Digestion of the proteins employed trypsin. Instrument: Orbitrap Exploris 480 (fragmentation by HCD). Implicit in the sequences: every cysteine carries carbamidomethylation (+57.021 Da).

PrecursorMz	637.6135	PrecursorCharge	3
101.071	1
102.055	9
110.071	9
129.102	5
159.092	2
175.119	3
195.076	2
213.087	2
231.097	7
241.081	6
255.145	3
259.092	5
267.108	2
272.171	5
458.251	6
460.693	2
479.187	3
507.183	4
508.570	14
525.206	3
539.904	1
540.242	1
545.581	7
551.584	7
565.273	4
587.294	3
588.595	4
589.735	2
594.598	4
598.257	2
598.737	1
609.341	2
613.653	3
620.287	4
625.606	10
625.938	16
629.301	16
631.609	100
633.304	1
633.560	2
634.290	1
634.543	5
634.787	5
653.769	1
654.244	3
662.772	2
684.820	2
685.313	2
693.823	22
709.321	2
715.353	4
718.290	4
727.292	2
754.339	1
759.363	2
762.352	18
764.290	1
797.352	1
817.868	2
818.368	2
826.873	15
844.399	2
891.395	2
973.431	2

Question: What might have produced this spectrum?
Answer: EEEHEQREEQEWPR (0.99)

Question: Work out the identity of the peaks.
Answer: {"175.119": "y1 +R", "272.171": "y2 +P", "458.251": "y3 +W", "587.294": "y4 +E", "715.353": "y5 +Q", "844.399": "y6 +E", "973.431": "y7 +E", "565.273": "y8^2+ +R", "629.301": "y9^2+ +Q", "693.823": "y10^2+ +E", "762.352": "y11^2+ +H", "508.570": "y11^3+", "826.873": "y12^2+ +E", "551.584": "y12^3+", "891.395": "y13^2+ +E", "594.598": "y13^3+", "259.092": "b2 +EE", "662.772": "b10^2+", "727.292": "b11^2+ +E", "255.145": "y2-NH3", "684.820": "y10-H2O^2+", "685.313": "y10-NH3^2+", "817.868": "y12-H2O^2+", "241.081": "b2-H2O", "507.183": "b4-H2O", "764.290": "b6-H2O", "460.693": "b7-H2O^2+", "589.735": "b9-H2O^2+", "653.769": "b10-H2O^2+", "718.290": "b11-H2O^2+", "102.055": "a1", "231.097": "a2", "631.609": "p-H2O^3+", "267.108": "internal EH", "101.071": "imm Q", "110.071": "imm H", "159.092": "imm W", "818.368": "y12-H2O^2+ iso1"}